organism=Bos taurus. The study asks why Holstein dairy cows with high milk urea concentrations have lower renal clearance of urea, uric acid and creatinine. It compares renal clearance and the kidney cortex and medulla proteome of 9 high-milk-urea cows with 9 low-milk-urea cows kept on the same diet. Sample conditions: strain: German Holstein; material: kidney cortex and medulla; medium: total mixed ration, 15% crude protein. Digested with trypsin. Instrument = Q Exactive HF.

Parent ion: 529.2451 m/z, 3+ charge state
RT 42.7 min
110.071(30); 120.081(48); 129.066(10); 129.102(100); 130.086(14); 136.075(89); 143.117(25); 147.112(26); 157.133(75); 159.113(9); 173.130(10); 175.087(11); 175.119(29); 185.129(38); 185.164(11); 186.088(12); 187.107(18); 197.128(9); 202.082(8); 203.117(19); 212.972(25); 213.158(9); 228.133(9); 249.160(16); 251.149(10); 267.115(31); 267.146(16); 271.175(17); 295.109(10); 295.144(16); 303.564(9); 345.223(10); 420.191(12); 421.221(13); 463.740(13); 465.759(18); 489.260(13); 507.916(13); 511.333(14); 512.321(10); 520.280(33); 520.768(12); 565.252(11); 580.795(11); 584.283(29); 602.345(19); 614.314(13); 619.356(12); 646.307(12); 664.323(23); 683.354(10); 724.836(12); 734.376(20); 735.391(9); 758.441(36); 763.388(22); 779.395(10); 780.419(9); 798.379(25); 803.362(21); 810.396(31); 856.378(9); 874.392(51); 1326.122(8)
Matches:
  M(ox)FMAYKDVYM(ox)VR (confidence 98%)
Modifications: oxidation on M1 and oxidation on M10 | Chemical formula: C71H108N16O19S3 | Calculated mass: 1584.7139 Da | Error: -0.3 ppm | Bond coverage: 8 of 11 | Protein match: Dihydropyrimidinase (DPYS, E1BFN6) | Position in protein: 197-208 | Observed mass: 1584.713 Da | Order not fixed by the main ion series: M1-F2, A4-Y5, M10-V11
Fragment annotation: 120.081 Imm-F | 136.075 Imm-Y | 175.119 y1 | 267.115 a2 | 295.109 b2 | 421.221 y3 | 463.740 y7 2+ | 580.795 y9 2+ | 584.283 y4 | 614.314 y10-CH4SO 2+ | 619.356 y5-CH4SO | 646.307 y10 2+ | 683.354 y5 | 734.376 y6-CH4SO | 798.379 y6